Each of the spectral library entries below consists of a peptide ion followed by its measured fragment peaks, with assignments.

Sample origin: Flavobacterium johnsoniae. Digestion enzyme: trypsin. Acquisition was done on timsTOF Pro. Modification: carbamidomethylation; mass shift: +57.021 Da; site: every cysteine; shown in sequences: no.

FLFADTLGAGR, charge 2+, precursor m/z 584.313
<pre>
  (233.164,87) = a2
  (244.130,20)
  (246.126,21)
  (256.128,25)
  (261.162,29) = b2
  (334.135,30)
  (360.199,54) = y4
  (400.158,40)
  (408.229,40) = b3
  (427.175,37)
  (435.192,25)
  (435.757,47)
  (469.277,30)
  (473.282,120) = y5
  (479.271,48) = b4
  (486.836,25)
  (516.262,31)
  (526.246,27)
  (530.229,31)
  (531.289,20)
  (536.240,23)
  (544.246,27)
  (548.272,26)
  (554.761,23)
  (568.793,22)
  (574.332,214) = y6
  (574.772,25)
  (578.287,28)
  (586.336,25)
  (615.350,21)
  (625.310,121)
  (638.315,20)
  (672.136,21)
  (689.358,602) = y7
  (701.397,37)
  (704.319,44)
  (717.394,49)
  (724.367,214)
  (743.389,25)
  (760.398,579) = y8
  (811.246,24)
  (813.945,21)
  (814.473,95)
  (825.437,20)
  (836.385,22)
  (848.408,24)
  (870.498,26)
  (889.510,53)
  (894.893,22)
  (907.461,1000) = y9
  (909.473,24)
  (913.583,33)
  (914.530,22)
  (953.460,26)
  (981.517,21)
  (984.586,36)
  (994.557,23)
  (998.463,49)
  (1020.532,46) = y10
  (1149.670,40)
  (1152.632,30)
  (1167.530,114)
  (1291.650,46)
  (1538.770,77)
</pre>
Confidence: very strong, 99%

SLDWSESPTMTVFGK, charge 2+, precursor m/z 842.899
<pre>
  (302.114,252) = internal DW
  (316.150,385) = b3
  (351.202,330) = y3
  (373.172,79)
  (390.168,127)
  (405.217,121)
  (414.189,150)
  (430.184,85)
  (450.266,117) = y4
  (472.193,82)
  (474.236,246) = a4
  (485.214,127)
  (502.222,284) = b4
  (504.222,84)
  (514.216,98)
  (547.262,90)
  (551.326,376) = y5
  (561.271,97)
  (571.255,213) = b5-H2O
  (574.290,79)
  (575.250,154)
  (583.268,80)
  (587.213,159)
  (589.259,472) = b5
  (605.219,171)
  (617.292,100)
  (619.260,95)
  (674.259,215)
  (682.273,107)
  (682.353,103) = y6
  (692.826,106)
  (700.298,346) = b6-H2O
  (705.363,81)
  (715.290,102)
  (718.306,169) = b6
  (731.334,83)
  (759.329,109)
  (784.378,119)
  (787.320,316) = b7-H2O
  (805.339,326) = b7
  (833.400,83)
  (839.362,87)
  (880.460,913) = y8
  (967.491,1000) = y9
  (971.458,163)
  (1042.487,87)
  (1061.862,87)
  (1079.599,464)
  (1096.532,371) = y10
  (1097.617,322)
  (1116.451,101) = b10-H2O
  (1139.454,85)
  (1183.567,601) = y11
  (1237.668,87)
  (1333.594,102)
  (1370.648,468)
  (1471.744,301)
  (1484.678,359) = y13
  (1507.695,120)
  (1619.780,132)
  (1666.821,151)
  (1670.837,102)
  (1684.781,873) = p
  (1686.815,267)
</pre>
Confidence: very strong, 99%